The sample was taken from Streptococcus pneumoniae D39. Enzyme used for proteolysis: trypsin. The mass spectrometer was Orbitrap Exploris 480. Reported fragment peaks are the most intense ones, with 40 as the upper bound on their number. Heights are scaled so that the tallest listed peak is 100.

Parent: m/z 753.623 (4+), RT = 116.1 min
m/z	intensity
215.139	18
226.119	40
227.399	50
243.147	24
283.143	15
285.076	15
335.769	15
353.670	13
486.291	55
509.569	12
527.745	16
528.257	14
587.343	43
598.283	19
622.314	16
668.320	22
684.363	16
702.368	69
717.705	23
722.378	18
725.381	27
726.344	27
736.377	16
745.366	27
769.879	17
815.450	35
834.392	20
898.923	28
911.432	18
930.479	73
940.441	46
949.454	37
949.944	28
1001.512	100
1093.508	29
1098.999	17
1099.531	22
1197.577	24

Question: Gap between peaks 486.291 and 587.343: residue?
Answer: Difference 101.052, in line with threonine (T) (residue mass 101.048).

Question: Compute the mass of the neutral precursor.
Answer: That works out to 3010.463 Da: (m/z − 1.00728) × 4.

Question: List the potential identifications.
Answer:
1. NKPEEQAQEVADKAEETIADLDTPIEK: 99%

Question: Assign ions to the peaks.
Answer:
486.291,y4
587.343,y5
702.368,y6
815.450,y7
930.479,y8
1001.512,y9
243.147,b2
598.283,b5
726.344,b6
527.745,b9(2+)
769.879,b14(2+)
834.392,b15(2+)
898.923,b16(2+)
949.454,b17(2+)
1098.999,b20(2+)
684.363,y6-18
1099.531,y20-17(2+)
226.119,b2-17
940.441,b17-18(2+)
215.139,internal TI